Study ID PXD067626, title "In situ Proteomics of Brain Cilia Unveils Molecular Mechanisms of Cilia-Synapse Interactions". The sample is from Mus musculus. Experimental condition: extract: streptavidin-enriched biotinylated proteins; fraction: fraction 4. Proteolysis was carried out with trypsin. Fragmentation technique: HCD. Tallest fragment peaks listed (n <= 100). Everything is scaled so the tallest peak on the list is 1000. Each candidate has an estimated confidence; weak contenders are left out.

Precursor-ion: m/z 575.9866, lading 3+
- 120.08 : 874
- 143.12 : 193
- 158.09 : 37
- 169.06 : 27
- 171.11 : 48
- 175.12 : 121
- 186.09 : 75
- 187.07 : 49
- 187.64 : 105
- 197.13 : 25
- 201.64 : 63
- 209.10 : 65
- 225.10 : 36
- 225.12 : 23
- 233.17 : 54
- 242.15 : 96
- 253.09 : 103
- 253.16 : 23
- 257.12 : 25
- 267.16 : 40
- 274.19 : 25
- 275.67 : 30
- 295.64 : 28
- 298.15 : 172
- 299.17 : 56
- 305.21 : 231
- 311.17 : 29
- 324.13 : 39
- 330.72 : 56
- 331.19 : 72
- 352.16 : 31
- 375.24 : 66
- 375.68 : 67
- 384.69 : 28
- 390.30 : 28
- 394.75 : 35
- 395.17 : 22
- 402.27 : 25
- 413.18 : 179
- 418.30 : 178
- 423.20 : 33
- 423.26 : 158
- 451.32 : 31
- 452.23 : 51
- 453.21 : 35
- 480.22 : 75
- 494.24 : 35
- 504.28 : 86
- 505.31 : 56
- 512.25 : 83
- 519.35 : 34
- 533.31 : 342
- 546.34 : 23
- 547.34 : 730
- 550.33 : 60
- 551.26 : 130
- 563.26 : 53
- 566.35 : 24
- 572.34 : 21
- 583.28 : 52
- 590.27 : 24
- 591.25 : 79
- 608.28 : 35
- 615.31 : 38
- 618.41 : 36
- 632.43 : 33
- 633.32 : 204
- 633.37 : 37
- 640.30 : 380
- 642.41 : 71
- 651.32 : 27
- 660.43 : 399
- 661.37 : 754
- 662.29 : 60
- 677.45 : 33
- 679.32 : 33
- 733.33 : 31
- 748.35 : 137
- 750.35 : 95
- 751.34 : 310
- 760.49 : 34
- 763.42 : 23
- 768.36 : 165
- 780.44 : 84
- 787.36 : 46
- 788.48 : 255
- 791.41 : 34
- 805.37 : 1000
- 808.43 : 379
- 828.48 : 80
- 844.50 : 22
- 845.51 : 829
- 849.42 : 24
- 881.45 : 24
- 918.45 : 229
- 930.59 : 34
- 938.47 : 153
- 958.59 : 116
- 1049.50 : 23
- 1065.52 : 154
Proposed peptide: [TMTpro]-LELQGIQGAVDHAA (confidence 99%)
Modifications: a TMTpro tag on the N-terminus
Calculated monoisotopic mass: 1724.9382 Da
Intensity explained: 41%
Peptide ends: one end was not made by the enzyme
Residues whose order the peaks leave open: H12-A14
Labelled peaks: 845.51 = b5, 547.34 = b2, 660.43 = b3, 640.30 = y7, 751.34 = y8-NH3, 788.48 = b4, 305.21 = cleaved tag, 413.18 = y4, 418.30 = b1, 298.15 = y3, 768.36 = y8, 938.47 = y10, 958.59 = b6, 750.35 = y8-H2O, 512.25 = y5, 828.48 = b5-NH3, 642.41 = b3-H2O, 375.68 = y8-H2O²⁺, 299.17 = internal-LQG, 583.28 = y6, 324.13 = internal-DHA, 494.24 = y5-H2O, 760.49 = a4, 519.35 = a2, 930.59 = a6, 632.43 = a3, 423.20 = internal-AVDH, 352.16 = internal-VDH, 390.30 = a1, 384.69 = y8²⁺, 257.12 = internal-QGA, 881.45 = y9, 1049.50 = y11-NH3, 395.17 = y4-H2O